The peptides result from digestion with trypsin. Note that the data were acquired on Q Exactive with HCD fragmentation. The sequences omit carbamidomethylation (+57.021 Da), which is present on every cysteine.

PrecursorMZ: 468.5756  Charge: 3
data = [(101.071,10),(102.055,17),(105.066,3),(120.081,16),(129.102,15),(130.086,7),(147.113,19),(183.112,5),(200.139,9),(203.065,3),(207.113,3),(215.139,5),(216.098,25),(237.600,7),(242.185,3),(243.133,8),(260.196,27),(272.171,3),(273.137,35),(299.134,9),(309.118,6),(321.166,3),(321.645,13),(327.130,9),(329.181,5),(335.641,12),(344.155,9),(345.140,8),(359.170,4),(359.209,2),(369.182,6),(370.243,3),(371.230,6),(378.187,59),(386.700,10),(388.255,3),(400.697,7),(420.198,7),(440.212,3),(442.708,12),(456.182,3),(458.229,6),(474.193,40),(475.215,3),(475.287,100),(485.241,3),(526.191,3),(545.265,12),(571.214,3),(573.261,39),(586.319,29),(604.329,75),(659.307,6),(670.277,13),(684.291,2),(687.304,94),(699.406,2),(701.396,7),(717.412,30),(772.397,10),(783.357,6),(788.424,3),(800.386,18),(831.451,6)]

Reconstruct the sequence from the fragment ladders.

The precursor ion at m/z 468.5756 carries charge 3+, so its neutral mass is 1402.705 Da.

y series, read from the C-terminus, starting from water plus a proton (19.018):
y1 147.113: +128.095 = K
y2 260.196: +113.083 = L/I
y3 388.255: +128.059 = Q
y4 475.287: +87.032 = S
y5 604.329: +129.042 = E
y6 717.412: +113.083 = L/I
y7 831.451: +114.039 = N
From the end of the y ladder to the whole peptide (MH+): 572.26 = a gap that this step does not resolve

The b series is read from the N-terminus and starts from a proton (1.007):
b2 203.065: +202.058 = tentatively A + M, or D + S, order unknown
b3 359.170: +156.105 = R
b4 474.193: +115.023 = D
b5 573.261: +99.068 = V
b6 687.304: +114.043 = N
b7 800.386: +113.082 = L/I

These singly charged ions give only part of the sequence: [gap 202.058]RDVNLESQLK. Leu and Ile weigh the same, so both are written L.

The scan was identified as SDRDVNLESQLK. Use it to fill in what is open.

The gap of 202.058 is SD, calculated 202.059.
Its calculated mass is 1402.705 Da, and the precursor gives 1402.705.

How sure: 0.99
What each peak is: 101.071 is imm(Q), 102.055 is imm(E), 129.102 is y1-H2O, 130.086 is y1-NH3, 147.113 is y1, 203.065 is b2, 215.139 is int(LE-CO), 216.098 is int(SQ), 237.600 is b4^2, 242.185 is y2-H2O, 243.133 is int(LE), 260.196 is y2, 327.130 is int(ESQ-H2O), 329.181 is int(SQL), 335.641 is b6-NH3^2, 344.155 is b6^2, 345.140 is int(ESQ), 359.170 is b3, 359.209 is y6^2, 370.243 is y3-H2O, 371.230 is y3-NH3, 388.255 is y3, 400.697 is b7^2, 456.182 is b4-H2O, 474.193 is b4, 475.287 is y4, 545.265 is a5, 573.261 is b5, 586.319 is y5-H2O, 604.329 is y5, 659.307 is a6, 670.277 is b6-NH3, 687.304 is b6, 699.406 is y6-H2O, 717.412 is y6, 772.397 is a7, 783.357 is b7-NH3, 800.386 is b7, 831.451 is y7